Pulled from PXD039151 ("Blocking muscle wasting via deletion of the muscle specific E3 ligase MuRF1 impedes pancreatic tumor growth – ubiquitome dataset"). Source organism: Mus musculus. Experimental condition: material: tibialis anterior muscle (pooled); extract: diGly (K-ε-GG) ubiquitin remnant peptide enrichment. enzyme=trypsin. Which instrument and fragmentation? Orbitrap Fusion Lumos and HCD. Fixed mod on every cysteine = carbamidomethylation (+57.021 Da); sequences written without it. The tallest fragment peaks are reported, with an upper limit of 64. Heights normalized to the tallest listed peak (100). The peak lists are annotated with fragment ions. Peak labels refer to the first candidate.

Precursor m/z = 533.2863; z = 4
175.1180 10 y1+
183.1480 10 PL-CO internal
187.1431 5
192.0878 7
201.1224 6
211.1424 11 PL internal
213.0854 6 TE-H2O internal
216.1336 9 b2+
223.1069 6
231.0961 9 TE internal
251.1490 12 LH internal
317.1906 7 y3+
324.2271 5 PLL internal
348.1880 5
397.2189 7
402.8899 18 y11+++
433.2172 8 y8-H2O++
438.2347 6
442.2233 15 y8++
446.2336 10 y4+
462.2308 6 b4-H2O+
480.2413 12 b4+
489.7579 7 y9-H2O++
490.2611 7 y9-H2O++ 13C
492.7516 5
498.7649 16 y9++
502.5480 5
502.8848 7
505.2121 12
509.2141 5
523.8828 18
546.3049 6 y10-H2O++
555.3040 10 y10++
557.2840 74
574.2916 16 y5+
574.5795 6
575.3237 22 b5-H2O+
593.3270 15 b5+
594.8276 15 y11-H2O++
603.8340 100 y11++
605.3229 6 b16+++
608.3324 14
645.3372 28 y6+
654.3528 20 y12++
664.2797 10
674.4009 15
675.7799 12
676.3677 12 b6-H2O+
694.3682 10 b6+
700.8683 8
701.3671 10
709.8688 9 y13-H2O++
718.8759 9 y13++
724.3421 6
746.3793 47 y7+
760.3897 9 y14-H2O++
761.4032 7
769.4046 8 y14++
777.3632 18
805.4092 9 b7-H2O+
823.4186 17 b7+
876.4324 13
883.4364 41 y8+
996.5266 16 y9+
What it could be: {"SKYTLTETPLLHTAQEAAR": 0.99}
Modified residues: none
Chemical formula: C93H152N26O31
Calculated mass: 2129.1117 Da
Mass error: +2.1 ppm
Backbone bonds with an ion: 15 of 18
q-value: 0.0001
Protein's organism: Mus musculus
Measured neutral mass: 2129.116 Da
Order not fixed by the main ion series: S1-K2, Y3-T4